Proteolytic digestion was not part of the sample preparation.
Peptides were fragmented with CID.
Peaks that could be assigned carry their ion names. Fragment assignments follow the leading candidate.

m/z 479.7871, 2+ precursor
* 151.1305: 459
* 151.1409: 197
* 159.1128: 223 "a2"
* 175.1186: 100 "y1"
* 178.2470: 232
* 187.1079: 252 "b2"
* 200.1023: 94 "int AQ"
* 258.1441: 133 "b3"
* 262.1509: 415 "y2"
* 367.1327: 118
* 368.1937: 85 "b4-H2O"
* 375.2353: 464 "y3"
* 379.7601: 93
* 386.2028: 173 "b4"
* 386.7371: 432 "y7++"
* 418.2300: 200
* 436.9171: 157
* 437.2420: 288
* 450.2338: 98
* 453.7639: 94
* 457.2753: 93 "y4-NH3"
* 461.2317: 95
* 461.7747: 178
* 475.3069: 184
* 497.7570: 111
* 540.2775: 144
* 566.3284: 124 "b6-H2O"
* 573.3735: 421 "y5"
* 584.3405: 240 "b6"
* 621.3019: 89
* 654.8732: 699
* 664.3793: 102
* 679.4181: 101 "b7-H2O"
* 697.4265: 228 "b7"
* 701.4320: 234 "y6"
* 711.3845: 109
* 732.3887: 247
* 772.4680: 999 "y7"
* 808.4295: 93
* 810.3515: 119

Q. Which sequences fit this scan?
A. SVAQVVLSR
Estimated probability: 99%

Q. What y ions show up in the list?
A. y1, y2, y3, y5, y6 and y7.

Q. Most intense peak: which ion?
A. m/z 772.4680 is assigned as y7, that is, the last 7 residues (AQVVLSR), charge 1+.

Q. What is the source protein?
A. Aquaporin-3 (AQP3, Q92482), residues 42 to 50.

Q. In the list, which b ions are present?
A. b2, b3, b4, b6 and b7.